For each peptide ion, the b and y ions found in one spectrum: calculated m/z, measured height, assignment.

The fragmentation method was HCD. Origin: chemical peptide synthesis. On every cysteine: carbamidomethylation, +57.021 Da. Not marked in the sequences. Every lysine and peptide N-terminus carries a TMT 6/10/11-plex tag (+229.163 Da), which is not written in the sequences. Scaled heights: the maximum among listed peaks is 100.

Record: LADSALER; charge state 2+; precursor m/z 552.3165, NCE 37
175.119   95 = y1
304.162   5 = y2
343.254   24 = b1
414.291   11 = b2
417.246   3 = y3
488.283   4 = y4
529.318   73 = b3
575.315   100 = y5
616.350   28 = b4
687.387   76 = b5
690.342   9 = y6
761.379   29 = y7
800.472   35 = b6
929.514   28 = b7

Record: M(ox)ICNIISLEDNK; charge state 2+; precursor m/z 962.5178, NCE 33
376.276   26 = y1
377.206   26 = b1
490.319   100 = y2
605.346   19 = y3
650.320   3 = b3
734.388   19 = y4
764.363   10 = b4
847.472   13 = y5
877.447   13 = b5
934.504   42 = y6
990.531   10 = b6
1047.588   23 = y7
1160.672   6 = y8
1274.715   6 = y9
1434.746   10 = y10
1547.830   3 = y11

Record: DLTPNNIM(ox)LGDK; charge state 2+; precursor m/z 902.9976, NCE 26
345.197   25 = b1
376.276   75 = y1
458.281   25 = b2
548.324   12 = y3
559.329   100 = b3
661.408   12 = y4
808.444   12 = y5
997.552   12 = b7
1246.666   50 = y9
1429.719   25 = b11

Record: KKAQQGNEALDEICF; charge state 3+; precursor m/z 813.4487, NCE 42
166.086   50 = y1
294.218   5 = b1^2+
326.117   100 = y2
472.847   20 = b2^2+
508.365   17 = b3^2+
572.394   38 = b4^2+
587.428   28 = b1
636.424   35 = b5^2+
664.935   22 = b6^2+
721.956   88 = b7^2+
786.477   100 = b8^2+
821.996   49 = b9^2+
878.538   11 = b10^2+
936.051   56 = b11^2+
944.686   5 = b2
1000.573   6 = b12^2+
1015.723   4 = b3
1143.782   6 = b4
1271.840   1 = b5
1642.984   2 = b9

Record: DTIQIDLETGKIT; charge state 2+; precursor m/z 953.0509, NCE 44
345.197   99 = b1
446.245   100 = b2
559.329   52 = b3
590.407   7 = y3
647.429   13 = y4
687.387   61 = b4
748.477   11 = y5
800.472   10 = b5
836.980   3 = b11^2+
877.519   4 = y6
915.498   38 = b6
990.603   5 = y7
1028.583   6 = b7
1105.630   2 = y8
1157.625   5 = b8
1218.714   1 = y9
1258.673   2 = b9

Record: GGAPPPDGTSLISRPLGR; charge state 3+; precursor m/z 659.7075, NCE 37
175.119   12 = y1
232.140   2 = y2
287.192   3 = b1
343.209   2 = y6^2+
344.213   9 = b2
345.224   1 = y3
399.751   3 = y7^2+
415.250   98 = b3
442.277   19 = y4
456.293   1 = y8^2+
499.809   3 = y9^2+
512.303   13 = b4
550.333   2 = y10^2+
578.844   100 = y11^2+
598.378   1 = y5
609.356   1 = b5
636.357   1 = y12^2+
684.883   5 = y13^2+
685.410   4 = y6
733.410   16 = y14^2+
768.423   6 = b14^2+
781.936   25 = y15^2+
798.494   3 = y7
817.455   3 = y16^2+
821.435   22 = b7
845.965   3 = y17^2+
878.457   3 = b8
902.002   9 = b17^2+
979.505   1 = b9
998.611   1 = y9
1066.537   2 = b10
1156.680   4 = y11
1368.759   2 = y13

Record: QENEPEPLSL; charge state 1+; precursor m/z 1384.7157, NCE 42
132.102   2 = y1
219.134   8 = y2
358.229   100 = b1
429.271   5 = y4
487.271   80 = b2
601.314   72 = b3
730.357   27 = b4
827.410   10 = b5
956.452   5 = b6

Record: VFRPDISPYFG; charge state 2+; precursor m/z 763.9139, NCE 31
223.108   28 = y2
329.239   13 = b1
386.171   3 = y3
422.748   99 = b5^2+
476.307   2 = b2
479.290   16 = b6^2+
483.224   23 = y4
522.806   30 = b7^2+
570.256   7 = y5
571.332   15 = b8^2+
632.408   5 = b3
652.864   100 = b9^2+
726.398   73 = b10^2+
844.488   16 = b5
895.420   3 = y8
957.572   8 = b6
1044.604   21 = b7
1198.589   14 = y10
1304.720   15 = b9

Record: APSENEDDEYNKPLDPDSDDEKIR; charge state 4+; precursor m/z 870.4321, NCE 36
175.119   8 = y1
301.207   20 = b1
323.234   4 = y3^2+
387.755   15 = y4^2+
445.269   19 = y5^2+
485.292   2 = b3
502.782   1 = y6^2+
546.298   38 = y7^2+
603.812   1 = y8^2+
614.335   5 = b4
645.461   1 = y3
652.338   100 = y9^2+
662.702   2 = y13^3+
700.716   2 = y14^3+
709.852   2 = y10^2+
728.378   3 = b5
755.071   2 = y15^3+
774.503   2 = y4
798.085   6 = y16^3+
814.920   9 = y12^2+
836.427   4 = y17^3+
857.420   3 = b6
889.530   2 = y5
925.944   11 = b12^2+
955.798   1 = y20^3+
972.447   7 = b7
974.470   2 = b13^2+
993.549   2 = y13^2+
1031.012   2 = b14^2+
1050.571   2 = y14^2+
1060.174   7 = y23^3+
1087.474   11 = b8
1088.526   46 = b15^2+
1091.589   4 = y7
1102.203   3 = b23^3+
1194.566   6 = b17^2+
1196.623   1 = y16^2+
1206.616   1 = y8
1216.517   5 = b9
1295.595   2 = b19^2+
1303.669   14 = y9
1353.109   1 = b20^2+
1379.580   2 = b10
1418.696   1 = y10
1493.623   2 = b11
1628.833   3 = y12